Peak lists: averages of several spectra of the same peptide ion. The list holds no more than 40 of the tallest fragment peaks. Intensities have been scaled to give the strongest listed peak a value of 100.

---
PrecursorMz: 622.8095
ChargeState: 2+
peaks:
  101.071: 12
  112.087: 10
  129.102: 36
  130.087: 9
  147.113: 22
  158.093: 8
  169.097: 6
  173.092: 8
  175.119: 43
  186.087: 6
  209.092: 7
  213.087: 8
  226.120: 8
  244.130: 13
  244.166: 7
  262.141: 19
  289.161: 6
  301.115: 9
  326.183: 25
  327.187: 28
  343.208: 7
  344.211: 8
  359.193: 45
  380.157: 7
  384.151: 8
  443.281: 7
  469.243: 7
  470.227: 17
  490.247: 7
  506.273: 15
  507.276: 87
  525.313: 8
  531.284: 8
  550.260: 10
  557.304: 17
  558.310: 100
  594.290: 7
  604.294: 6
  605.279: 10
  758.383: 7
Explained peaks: 147.113 [y1 +K] | 262.141 [y2 +D] | 359.193 [y3 +P] | 758.383 [b7] | 129.102 [y1-H2O] | 130.087 [y1-NH3] | 244.130 [y2-H2O] | 469.243 [y4-H2O] | 470.227 [y4-NH3] | 550.260 [y10-NH3^2] | 226.120 [b2-NH3] | 101.071 [Q immonium]
Interpretation: KNEDATVQPDK, probability 90%
Mods: none
Formula: C51H85N15O21
Matched intensity: 30%
Cleavages seen: 4 of 10
From protein: Protein FlxA (flxA, P77609)
Location: 82-92
Order not fixed by the main ion series: K1-V7

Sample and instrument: Material from Escherichia coli was analysed. For these spectra the fragmentation method was HCD.